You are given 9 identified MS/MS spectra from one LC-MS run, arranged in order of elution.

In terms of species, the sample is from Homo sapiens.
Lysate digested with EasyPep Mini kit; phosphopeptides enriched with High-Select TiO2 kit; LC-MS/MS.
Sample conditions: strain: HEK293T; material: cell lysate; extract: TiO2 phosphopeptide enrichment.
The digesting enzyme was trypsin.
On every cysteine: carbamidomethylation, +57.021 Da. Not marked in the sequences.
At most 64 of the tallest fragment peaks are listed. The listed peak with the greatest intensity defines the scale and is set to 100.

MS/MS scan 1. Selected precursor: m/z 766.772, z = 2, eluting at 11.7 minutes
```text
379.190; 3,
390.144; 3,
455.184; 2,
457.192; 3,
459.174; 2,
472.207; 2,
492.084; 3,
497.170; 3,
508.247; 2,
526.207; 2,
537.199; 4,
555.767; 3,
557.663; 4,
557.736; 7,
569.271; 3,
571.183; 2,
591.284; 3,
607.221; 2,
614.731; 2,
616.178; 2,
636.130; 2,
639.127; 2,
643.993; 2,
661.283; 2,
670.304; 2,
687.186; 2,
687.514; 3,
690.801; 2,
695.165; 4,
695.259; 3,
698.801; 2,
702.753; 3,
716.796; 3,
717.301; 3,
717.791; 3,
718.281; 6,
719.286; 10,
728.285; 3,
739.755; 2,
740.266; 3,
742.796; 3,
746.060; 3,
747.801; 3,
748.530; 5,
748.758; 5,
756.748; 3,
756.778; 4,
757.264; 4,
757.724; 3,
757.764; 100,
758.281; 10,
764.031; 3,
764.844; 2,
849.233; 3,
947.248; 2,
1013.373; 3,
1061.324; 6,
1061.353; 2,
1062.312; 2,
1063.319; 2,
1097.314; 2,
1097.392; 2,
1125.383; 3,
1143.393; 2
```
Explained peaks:
390.144 → y2 +Y[+79.9663]K
849.233 → y5 +Y[+79.9663]SE
1061.324 → y7 +PD
472.207 → b4
569.271 → b5 +P
1143.393 → b9
947.248 → y6-NH3
455.184 → b4-NH3
1125.383 → b9-H2O
717.791 → p-H3PO4(2+)
757.764 → p-H2O(2+)
Match: EGREPDY[+79.9663]SEY[+79.9663]K
Match confidence: 90%
PTMs: phosphorylation on Y7 and phosphorylation on Y10
Molecular formula: C59H87N15O29P2
Bond coverage: 4 of 10
Neutral mass: 1531.529 Da

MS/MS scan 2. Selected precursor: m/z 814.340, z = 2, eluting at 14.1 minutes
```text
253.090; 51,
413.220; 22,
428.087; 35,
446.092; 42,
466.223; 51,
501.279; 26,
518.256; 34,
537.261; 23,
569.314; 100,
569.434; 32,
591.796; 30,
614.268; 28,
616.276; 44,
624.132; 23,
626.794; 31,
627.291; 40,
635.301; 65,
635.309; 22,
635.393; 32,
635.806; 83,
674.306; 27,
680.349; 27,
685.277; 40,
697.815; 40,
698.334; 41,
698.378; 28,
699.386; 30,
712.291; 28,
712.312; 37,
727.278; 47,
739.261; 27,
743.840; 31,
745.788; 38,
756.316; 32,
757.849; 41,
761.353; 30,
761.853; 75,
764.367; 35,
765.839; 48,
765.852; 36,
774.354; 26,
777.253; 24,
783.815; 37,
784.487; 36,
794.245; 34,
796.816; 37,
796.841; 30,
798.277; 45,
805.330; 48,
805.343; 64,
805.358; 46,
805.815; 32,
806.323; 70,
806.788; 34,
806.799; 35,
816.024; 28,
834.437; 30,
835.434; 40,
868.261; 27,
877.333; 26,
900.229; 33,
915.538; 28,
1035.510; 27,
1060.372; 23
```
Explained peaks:
413.220 → y3 +HTR
569.314 → y5 +GV
834.437 → y7 +HQ
1035.510 → y9 +SN
518.256 → y9(2+)
591.796 → y10(2+) +F
635.309 → y11(2+) +S
446.092 → b3 +Y[+79.9663]DS
794.245 → b6 +FSN
727.278 → b12(2+)
680.349 → y6-NH3
466.223 → y8-NH3(2+)
626.794 → y11-NH3(2+)
428.087 → b3-H2O
805.330 → p-H2O(2+)
805.815 → p-NH3(2+)
627.291 → y11-NH3(2+) 13C
Match: Y[+79.9663]DSFSNHQGVHTR
Match confidence: 95%
PTMs: phosphorylation on Y1
Molecular formula: C66H95N22O25P
Bond coverage: 7 of 12
Neutral mass: 1626.665 Da

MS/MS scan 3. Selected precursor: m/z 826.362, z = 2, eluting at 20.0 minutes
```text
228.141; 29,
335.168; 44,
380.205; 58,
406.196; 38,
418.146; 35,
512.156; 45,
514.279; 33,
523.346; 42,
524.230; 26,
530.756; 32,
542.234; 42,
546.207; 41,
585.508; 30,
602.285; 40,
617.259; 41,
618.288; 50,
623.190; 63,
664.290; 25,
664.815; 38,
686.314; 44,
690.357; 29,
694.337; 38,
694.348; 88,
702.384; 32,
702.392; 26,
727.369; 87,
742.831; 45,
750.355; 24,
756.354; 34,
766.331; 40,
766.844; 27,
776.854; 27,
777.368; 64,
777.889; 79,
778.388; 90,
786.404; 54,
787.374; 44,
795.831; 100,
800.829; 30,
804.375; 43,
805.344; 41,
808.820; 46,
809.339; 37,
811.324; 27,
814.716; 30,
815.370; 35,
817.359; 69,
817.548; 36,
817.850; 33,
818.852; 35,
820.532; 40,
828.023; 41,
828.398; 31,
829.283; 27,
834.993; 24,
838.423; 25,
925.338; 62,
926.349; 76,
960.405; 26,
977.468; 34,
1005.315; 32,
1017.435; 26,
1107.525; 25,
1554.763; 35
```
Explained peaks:
418.146 → y2 +Y[+79.9663]R
546.207 → y3 +Q
925.338 → y6 +YSE
228.141 → b2 +AR
727.369 → b7
977.468 → b9 +YS
777.368 → p-H3PO4(2+)
817.359 → p-H2O(2+)
817.850 → p-NH3(2+)
Match: ARGEVVDYSEQY[+79.9663]R
Match confidence: 85%
PTMs: phosphorylation on Y12
Molecular formula: C67H103N20O27P
Bond coverage: 5 of 12
Neutral mass: 1650.709 Da

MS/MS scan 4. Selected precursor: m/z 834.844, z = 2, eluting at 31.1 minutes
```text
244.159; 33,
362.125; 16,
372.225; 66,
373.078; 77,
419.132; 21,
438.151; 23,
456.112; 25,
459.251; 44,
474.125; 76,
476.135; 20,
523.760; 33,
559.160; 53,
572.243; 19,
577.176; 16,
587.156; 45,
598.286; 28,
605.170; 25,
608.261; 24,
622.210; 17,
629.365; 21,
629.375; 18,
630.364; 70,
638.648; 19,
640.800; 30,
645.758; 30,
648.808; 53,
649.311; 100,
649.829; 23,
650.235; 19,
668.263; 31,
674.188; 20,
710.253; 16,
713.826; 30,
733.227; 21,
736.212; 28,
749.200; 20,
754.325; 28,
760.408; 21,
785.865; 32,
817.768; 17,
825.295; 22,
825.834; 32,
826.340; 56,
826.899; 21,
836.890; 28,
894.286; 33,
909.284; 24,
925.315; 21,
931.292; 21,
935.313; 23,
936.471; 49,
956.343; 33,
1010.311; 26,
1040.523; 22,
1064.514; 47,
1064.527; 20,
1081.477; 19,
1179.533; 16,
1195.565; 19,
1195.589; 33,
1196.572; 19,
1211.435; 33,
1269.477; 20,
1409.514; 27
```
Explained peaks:
372.225 → y3 +QPK
459.251 → y4 +S
629.365 → y6 +AV
936.471 → y8 +CF
1064.514 → y9 +Q
1195.565 → y10 +M
598.286 → y10(2+)
648.808 → y11(2+) +T
373.078 → b2 +Y[+79.9663]E
474.125 → b3 +T
605.170 → b4 +M
733.227 → b5 +Q
523.760 → y9-H2O(2+)
456.112 → b3-H2O
587.156 → b4-H2O
577.176 → a4
785.865 → p-H3PO4(2+)
825.834 → p-H2O(2+)
826.340 → p-NH3(2+)
1196.572 → y10 13C
Match: Y[+79.9663]ETMQCFAVSQPK
Match confidence: 98%
PTMs: phosphorylation on Y1
Molecular formula: C69H106N17O25PS2
Bond coverage: 7 of 12
Neutral mass: 1667.673 Da

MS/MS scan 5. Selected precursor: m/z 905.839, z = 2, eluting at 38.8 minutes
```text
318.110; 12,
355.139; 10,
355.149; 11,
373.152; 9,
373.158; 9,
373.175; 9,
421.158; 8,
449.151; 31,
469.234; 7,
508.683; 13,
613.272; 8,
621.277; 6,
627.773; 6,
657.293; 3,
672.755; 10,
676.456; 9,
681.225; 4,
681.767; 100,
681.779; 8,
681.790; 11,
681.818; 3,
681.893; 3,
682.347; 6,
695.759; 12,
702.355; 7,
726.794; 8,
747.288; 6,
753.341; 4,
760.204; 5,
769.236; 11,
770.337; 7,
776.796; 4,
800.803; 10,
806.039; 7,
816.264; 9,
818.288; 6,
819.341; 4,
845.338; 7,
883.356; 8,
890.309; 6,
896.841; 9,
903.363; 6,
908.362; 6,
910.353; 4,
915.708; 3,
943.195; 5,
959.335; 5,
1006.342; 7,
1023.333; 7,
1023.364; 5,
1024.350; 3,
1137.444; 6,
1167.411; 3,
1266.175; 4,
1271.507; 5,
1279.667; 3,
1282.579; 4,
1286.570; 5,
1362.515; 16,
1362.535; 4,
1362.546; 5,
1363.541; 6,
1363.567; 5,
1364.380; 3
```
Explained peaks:
1023.364 → y7
1362.535 → y10 +PEL
681.767 → y10(2+)
747.288 → y11(2+) +M
318.110 → b3 +EMG
449.151 → b4 +M
903.363 → b8
890.309 → y6-H2O
1006.342 → y7-NH3
672.755 → y10-H2O(2+)
421.158 → a4
896.841 → p-H2O(2+)
1363.541 → y10 13C
Match: EMGMPELDEY[+79.9663]TMER
Match confidence: 90%
PTMs: phosphorylation on Y10
Molecular formula: C71H112N17O30PS3
Bond coverage: 4 of 13
Neutral mass: 1809.663 Da

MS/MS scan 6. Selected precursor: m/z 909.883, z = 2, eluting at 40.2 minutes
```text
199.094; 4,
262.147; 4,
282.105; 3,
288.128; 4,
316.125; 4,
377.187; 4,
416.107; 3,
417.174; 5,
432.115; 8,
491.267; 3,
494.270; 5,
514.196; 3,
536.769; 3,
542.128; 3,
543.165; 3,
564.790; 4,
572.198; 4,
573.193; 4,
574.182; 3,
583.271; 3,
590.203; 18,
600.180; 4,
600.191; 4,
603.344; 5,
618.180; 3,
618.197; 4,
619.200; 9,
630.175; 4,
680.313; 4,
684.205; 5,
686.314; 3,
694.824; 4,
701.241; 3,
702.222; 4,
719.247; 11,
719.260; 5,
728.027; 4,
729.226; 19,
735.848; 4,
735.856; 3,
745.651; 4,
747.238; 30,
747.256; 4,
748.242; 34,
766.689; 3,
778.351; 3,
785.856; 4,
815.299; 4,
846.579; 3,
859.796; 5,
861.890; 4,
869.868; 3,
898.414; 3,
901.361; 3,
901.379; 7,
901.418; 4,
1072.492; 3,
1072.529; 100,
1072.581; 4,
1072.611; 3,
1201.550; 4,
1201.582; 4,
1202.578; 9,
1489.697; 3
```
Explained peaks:
262.147 → y2 +SR
603.344 → y5 +ILD
1072.529 → y9
536.769 → y9(2+)
1201.582 → y10 +E
432.115 → b3 +Y[+79.9663]ST
618.197 → b4 +W
747.238 → b5 +E
735.848 → y12-H2O(2+)
600.180 → b4-H2O
729.226 → b5-H2O
590.203 → a4
719.247 → a5
901.361 → p-NH3(2+)
417.174 → int TWE
583.271 → int PEENI
Match: Y[+79.9663]STWEPEENILDSR
Match confidence: 85%
PTMs: phosphorylation on Y1
Molecular formula: C76H112N19O31P
Bond coverage: 5 of 13
Neutral mass: 1817.751 Da

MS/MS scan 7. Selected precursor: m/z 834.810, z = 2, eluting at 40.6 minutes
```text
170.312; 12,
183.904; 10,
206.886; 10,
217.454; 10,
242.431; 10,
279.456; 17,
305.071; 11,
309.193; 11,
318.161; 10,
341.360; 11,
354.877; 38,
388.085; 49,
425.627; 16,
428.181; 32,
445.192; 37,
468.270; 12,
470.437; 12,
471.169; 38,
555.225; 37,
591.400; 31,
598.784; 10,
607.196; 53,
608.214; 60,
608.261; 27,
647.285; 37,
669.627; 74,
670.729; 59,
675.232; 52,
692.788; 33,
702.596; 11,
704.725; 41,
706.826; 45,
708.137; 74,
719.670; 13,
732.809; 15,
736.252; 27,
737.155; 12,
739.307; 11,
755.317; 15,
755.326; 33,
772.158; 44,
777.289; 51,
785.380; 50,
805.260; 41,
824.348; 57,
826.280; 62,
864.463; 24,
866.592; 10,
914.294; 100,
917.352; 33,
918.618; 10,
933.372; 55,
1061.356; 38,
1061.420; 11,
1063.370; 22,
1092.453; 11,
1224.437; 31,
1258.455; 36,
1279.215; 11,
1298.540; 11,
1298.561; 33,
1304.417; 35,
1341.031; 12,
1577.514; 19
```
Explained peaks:
607.196 → y4
914.294 → y6 +CF
1061.356 → y7 +F
1224.437 → y8 +Y
445.192 → b4
608.261 → b5 +Y
755.326 → b6 +F
826.280 → p-NH3(2+)
Match: TVEDYFCFCY[+79.9663]GK
Match confidence: 90%
PTMs: phosphorylation on Y10
Molecular formula: C72H98N15O25PS2
Bond coverage: 4 of 11
Neutral mass: 1667.605 Da

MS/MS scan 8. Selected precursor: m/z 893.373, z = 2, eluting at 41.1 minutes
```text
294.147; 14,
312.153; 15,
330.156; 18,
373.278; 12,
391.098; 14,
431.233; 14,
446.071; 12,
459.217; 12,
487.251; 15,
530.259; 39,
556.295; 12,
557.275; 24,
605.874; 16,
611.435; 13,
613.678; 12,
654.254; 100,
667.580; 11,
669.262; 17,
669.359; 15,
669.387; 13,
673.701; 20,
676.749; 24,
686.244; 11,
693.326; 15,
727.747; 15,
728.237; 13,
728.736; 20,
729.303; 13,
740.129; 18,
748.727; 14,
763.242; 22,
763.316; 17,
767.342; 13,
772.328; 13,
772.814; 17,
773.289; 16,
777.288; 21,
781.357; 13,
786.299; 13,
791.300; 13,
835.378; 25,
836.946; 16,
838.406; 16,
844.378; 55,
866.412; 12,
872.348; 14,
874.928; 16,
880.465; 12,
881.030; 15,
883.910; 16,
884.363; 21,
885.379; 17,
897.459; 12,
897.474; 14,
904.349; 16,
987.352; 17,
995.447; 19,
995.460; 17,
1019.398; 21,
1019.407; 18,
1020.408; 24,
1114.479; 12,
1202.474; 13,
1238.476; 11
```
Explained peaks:
487.251 → y4
654.254 → y5 +S[+79.9663]
767.342 → y6 +L
866.412 → y7 +V
995.447 → y8 +E
1238.476 → y9 +Y[+79.9663]
791.300 → b6
1019.407 → b8 +EV
669.359 → y6-H3PO4
897.474 → y8-H3PO4
763.316 → y12-H2O(2+)
312.153 → b3-H2O
459.217 → b4-H2O
530.259 → b5-H2O
773.289 → b6-H2O
1114.479 → b9-H2O
844.378 → p-H3PO4(2+)
884.363 → p-H2O(2+)
Match: EISFAY[+79.9663]EVLS[+79.9663]NPEK
Match confidence: 90%
PTMs: phosphorylation on Y6 and phosphorylation on S10
Molecular formula: C74H114N16O31P2
Bond coverage: 6 of 13
Neutral mass: 1784.731 Da

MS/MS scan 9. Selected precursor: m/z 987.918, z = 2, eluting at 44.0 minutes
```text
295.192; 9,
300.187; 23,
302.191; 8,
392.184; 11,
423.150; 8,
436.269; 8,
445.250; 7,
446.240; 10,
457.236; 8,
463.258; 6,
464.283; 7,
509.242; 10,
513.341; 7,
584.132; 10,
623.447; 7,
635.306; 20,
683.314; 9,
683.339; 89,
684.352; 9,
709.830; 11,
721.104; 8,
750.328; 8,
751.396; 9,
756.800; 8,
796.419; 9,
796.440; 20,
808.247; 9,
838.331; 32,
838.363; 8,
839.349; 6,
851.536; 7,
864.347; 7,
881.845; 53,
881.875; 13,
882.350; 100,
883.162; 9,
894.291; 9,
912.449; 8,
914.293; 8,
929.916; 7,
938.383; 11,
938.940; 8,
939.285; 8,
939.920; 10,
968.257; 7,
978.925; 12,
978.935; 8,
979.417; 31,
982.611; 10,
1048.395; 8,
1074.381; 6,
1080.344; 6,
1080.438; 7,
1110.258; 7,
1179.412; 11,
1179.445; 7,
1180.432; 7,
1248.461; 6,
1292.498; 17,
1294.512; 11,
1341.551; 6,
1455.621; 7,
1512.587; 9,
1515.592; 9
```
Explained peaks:
457.236 → y3 +YFK
683.339 → y5 +PE
796.419 → y6 +L
1512.587 → y12
756.800 → y12(2+)
838.331 → y13(2+) +Y
881.845 → y14(2+) +S
938.383 → y15(2+) +I
300.187 → b3 +VIS
463.258 → b4 +Y
635.306 → b6 +GD
750.328 → b7 +D
1179.412 → b10 +Y[+79.9663]AD
1292.498 → b11 +L
445.250 → b4-H2O
938.940 → p-H3PO4(2+)
978.925 → p-H2O(2+)
979.417 → p-NH3(2+)
423.150 → int SYGD
882.350 → y14(2+) 13C
Match: VISYGDDY[+79.9663]ADLPEYFK
Match confidence: 90%
PTMs: phosphorylation on Y8
Molecular formula: C89H124N17O32P
Bond coverage: 9 of 15
Neutral mass: 1973.821 Da